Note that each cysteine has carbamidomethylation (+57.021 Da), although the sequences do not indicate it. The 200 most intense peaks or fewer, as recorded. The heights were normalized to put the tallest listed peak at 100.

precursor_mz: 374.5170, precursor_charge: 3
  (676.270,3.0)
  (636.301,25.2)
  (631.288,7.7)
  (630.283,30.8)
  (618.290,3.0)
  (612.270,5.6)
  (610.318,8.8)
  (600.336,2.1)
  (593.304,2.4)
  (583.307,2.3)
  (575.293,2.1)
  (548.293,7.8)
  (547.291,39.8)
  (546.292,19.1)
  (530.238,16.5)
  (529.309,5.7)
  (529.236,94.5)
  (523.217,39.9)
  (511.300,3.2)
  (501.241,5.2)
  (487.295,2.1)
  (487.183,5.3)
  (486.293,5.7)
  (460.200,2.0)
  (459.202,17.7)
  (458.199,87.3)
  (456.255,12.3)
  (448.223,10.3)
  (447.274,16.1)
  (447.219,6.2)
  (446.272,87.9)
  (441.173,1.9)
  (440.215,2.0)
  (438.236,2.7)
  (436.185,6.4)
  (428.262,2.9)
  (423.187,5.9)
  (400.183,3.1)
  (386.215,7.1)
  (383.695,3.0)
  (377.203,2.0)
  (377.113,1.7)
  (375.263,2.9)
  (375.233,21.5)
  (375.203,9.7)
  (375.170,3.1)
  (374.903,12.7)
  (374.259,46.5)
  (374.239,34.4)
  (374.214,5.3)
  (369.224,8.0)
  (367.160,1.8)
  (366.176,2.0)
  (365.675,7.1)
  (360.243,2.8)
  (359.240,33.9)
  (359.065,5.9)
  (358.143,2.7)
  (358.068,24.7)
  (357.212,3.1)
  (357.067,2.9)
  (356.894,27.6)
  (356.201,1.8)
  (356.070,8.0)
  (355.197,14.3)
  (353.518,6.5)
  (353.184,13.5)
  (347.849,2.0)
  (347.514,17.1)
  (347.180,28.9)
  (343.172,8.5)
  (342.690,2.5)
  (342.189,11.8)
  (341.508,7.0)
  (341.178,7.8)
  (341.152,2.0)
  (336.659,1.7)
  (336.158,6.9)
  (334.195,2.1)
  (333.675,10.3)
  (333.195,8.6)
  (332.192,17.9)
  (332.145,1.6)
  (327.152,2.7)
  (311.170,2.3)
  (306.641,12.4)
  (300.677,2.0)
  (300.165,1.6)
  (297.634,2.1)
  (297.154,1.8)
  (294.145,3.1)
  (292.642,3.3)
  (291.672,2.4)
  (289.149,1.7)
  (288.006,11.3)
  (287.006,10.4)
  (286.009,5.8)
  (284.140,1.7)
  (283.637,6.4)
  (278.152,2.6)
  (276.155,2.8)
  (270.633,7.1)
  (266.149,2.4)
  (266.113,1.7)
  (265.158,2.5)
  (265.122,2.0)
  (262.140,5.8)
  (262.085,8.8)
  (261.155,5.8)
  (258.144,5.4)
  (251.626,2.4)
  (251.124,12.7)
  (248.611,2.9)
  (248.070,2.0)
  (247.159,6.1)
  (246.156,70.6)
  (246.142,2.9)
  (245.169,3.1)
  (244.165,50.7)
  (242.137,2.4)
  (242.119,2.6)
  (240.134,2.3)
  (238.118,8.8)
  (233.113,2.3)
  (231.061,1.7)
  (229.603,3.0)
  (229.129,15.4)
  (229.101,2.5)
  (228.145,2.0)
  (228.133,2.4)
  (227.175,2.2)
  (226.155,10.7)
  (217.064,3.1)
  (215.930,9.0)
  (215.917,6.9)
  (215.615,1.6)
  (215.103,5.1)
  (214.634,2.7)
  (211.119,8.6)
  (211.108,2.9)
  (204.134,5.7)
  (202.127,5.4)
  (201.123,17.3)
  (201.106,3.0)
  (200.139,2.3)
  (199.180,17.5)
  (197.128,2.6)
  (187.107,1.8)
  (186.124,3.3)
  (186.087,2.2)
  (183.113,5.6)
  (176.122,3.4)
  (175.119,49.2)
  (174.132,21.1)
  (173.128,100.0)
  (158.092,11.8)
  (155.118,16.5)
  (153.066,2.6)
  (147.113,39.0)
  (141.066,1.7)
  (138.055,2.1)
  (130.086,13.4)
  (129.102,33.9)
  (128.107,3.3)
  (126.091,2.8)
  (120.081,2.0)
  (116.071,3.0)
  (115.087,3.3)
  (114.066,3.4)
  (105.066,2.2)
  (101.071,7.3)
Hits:
1. ARDDAM[+15.9949]SLAR: 0.99
PTMs: oxidation on M6
Elemental formula: C43H76N16O17S
Calculated mass: 1120.5295 Da
Error: -0.3 ppm
Intensity explained: 33%
Cleavages seen: 8 of 9
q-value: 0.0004
Precursor neutral mass: 1120.529 Da
Order not shown by the fragments: A1-R2
Labelled peaks: [(158.092, "y1-NH3"), (175.119, "y1"), (176.122, "y1 iso1"), (211.119, "b2-NH3"), (214.634, "y4-H2O 2+"), (228.145, "b2"), (229.129, "y2-NH3"), (229.603, "b4 2+"), (246.156, "y2"), (247.159, "y2 iso1"), (265.122, "b5 2+"), (265.158, "y5-CH4SO 2+"), (297.154, "y5 2+"), (343.172, "b3"), (353.184, "parent-CH4SO 3+"), (353.518, "parent-CH4SO 3+ iso1"), (359.240, "y3"), (360.243, "y3 iso1"), (428.262, "y4-H2O"), (441.173, "b4-NH3"), (446.272, "y4"), (447.274, "y4 iso1"), (458.199, "b4"), (459.202, "b4 iso1"), (501.241, "a5"), (529.236, "b5"), (529.309, "y5-CH4SO"), (530.238, "b5 iso1"), (575.293, "y5-H2O"), (593.304, "y5"), (612.270, "b6-CH4SO"), (676.270, "b6")]

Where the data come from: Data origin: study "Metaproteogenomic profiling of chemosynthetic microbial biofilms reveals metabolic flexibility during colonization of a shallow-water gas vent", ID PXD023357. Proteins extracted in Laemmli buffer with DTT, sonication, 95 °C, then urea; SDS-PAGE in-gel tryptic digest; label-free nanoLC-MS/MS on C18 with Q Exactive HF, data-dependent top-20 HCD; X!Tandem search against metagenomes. Experimental condition: organism: microbial mat metagenome (Epsilon- and Gammaproteobacteria); material: filamentous microbial biofilm; setting: shallow-water marine gas vent, about 3 m depth; extract: total protein, Laemmli buffer and urea, in-gel trypsin digest; method: label-free nanoLC-MS/MS, C18, Q Exactive HF, data-dependent acquisition. For digestion, trypsin was used.